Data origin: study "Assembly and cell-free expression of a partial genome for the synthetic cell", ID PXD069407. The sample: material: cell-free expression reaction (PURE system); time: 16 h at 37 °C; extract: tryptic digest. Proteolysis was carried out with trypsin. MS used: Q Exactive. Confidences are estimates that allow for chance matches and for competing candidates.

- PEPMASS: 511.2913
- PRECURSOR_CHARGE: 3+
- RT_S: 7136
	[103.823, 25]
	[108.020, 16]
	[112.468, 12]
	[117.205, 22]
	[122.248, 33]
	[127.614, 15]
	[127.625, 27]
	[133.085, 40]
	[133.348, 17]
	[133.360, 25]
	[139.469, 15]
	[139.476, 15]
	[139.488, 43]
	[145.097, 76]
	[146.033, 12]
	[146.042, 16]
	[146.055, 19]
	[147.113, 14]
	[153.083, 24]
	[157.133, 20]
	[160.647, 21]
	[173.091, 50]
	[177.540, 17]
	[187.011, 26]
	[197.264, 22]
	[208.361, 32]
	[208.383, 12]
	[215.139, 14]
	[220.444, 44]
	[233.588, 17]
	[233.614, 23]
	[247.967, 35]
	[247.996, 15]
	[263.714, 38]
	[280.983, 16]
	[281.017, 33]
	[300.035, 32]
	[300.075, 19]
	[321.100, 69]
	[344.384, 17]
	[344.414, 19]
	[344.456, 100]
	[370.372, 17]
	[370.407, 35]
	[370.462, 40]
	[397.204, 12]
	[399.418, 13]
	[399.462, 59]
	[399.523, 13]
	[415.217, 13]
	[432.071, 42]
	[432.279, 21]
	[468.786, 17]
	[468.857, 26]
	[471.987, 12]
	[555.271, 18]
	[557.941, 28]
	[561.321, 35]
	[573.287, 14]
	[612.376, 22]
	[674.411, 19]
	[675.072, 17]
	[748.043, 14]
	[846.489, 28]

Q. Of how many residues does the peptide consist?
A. Its length is 15 residues.

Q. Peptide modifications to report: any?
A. No, nothing to report.

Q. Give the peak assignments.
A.
y(1) +K: 147.113
y(4) +TAL: 432.279
y(5) +E: 561.321
y(6) +L: 674.411
y(8) +TA: 846.489
b(2) +TA: 173.091
b(4) +IE: 415.217
b(6) +SA: 573.287
b(4)-18: 397.204
b(6)-18: 555.271
a(2): 145.097

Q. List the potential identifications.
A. TAIESALTALETALK
Confidence: 0.99